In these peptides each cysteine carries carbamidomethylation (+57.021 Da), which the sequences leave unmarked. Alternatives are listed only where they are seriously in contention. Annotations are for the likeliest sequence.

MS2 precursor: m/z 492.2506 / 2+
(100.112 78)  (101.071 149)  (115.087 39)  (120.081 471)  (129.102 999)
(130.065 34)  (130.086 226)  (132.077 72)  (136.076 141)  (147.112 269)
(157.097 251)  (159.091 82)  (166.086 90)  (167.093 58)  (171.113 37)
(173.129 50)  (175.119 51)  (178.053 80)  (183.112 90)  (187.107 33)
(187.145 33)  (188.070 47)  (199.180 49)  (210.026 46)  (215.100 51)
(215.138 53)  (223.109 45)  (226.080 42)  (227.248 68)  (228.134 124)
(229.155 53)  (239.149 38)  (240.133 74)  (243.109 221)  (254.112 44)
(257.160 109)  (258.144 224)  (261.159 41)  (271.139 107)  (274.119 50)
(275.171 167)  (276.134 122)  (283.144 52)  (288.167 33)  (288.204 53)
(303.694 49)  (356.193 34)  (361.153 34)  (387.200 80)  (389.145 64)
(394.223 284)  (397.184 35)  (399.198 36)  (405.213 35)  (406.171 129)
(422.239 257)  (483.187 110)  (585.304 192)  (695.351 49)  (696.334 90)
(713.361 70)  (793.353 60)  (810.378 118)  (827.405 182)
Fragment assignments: 147.112 -> y1 | 275.171 -> y2 | 422.239 -> y3 | 585.304 -> y4 | 713.361 -> y5 | 827.405 -> y6 | 157.097 -> b1 | 271.139 -> b2 | 399.198 -> b3 | 130.086 -> y1-17 | 257.160 -> y2-18 | 258.144 -> y2-17 | 405.213 -> y3-17 | 696.334 -> y5-17 | 810.378 -> y6-17 | 254.112 -> b2-17 | 129.102 -> a1 | 243.109 -> int(NQ) | 276.134 -> int(FQ) | 406.171 -> int(NQY) | 101.071 -> immonium Q | 120.081 -> immonium F | 136.076 -> immonium Y
Possible peptides:
* (carb)-LNQYFQK (fairly high)
PTMs: carbamylation on the N-terminus | Bond coverage: 6 of 6 | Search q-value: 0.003 | From protein: ATP-dependent RNA helicase A (Dhx9, O70133) | Neutral mass: 982.487 Da | Residues whose order the peaks leave open: none

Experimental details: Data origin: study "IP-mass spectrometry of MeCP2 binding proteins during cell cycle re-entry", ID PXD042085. Source species: Mus musculus. Experimental condition: strain: NIH3T3; material: cells; time: 9 hours. The sample was digested using trypsin. The peptides were measured on Q Exactive.